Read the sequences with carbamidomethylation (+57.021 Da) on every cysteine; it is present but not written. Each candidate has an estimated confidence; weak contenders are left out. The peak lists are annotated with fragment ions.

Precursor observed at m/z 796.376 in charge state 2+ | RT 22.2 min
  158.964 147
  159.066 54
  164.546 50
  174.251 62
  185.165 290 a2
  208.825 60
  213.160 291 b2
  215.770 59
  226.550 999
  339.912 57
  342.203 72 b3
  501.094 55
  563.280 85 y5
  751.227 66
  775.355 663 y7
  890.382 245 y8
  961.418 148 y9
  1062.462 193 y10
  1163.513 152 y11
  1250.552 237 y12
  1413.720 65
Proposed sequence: LVESTTADPDTAESR
Probability: 99%
Lower-ranked matches: none close
Mods: none | Theoretical neutral mass: 1590.7373 Da | Share of listed intensity explained: 59% | Backbone bonds with an ion: 8 of 14 | Protein match: Nucleoporin Nup133/Nup155-like C-terminal domain-containing protein (FOMPIDRAFT_1061291, S8E019) | Residues: 742-756 | Measured neutral mass: 1590.737 Da

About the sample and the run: The biological material was derived from Fomitopsis pinicola. The peptides result from digestion with trypsin. Instrument used: Orbitrap Exploris 480.